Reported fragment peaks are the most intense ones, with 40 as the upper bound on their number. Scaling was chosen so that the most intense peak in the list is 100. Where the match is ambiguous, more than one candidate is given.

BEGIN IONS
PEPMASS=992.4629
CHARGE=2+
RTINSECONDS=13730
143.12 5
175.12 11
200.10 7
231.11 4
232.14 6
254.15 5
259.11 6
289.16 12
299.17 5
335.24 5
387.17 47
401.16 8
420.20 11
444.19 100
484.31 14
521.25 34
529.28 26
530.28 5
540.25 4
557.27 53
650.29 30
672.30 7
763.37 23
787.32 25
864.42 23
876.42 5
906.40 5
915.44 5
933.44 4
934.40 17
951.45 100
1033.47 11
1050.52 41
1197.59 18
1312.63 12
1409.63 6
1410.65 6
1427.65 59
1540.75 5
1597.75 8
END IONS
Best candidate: (pyro)-QFQGIDDFVSTLETMNR
Assignment confidence: secure
PTMs: cyclisation to pyroglutamate on the N-terminus; Theoretical neutral mass: 1982.9044 Da; Error: +3.5 ppm; Share of listed intensity explained: 86%; Neutral mass: 1982.911 Da; Residues the ladder does not order: Q1-F2
Assigned peaks: 951.45 = y(8); 444.19 = b(4); 1427.65 = y(12); 557.27 = b(5); 387.17 = b(3); 1050.52 = y(9); 521.25 = y(4); 650.29 = y(5); 787.32 = b(7); 864.42 = y(7); 763.37 = y(6); 1197.59 = y(10); 934.40 = b(8); 289.16 = y(2); 420.20 = y(3); 175.12 = y(1); 1597.75 = y(14); 401.16 = internal GIDD; 672.30 = b(6); 259.11 = b(2); 1410.65 = y(12)-18 iso1; 1409.63 = y(12)-18; 906.40 = a(8); 299.17 = internal QGI; 540.25 = b(5)-17; 231.11 = a(2); 933.44 = y(8)-18

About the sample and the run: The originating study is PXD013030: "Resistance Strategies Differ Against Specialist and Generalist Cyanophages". Experimental condition: organism: Synechococcus; treatment: cyanophage infection. Protein digestion was performed with trypsin. Acquisition: HCD on Q Exactive.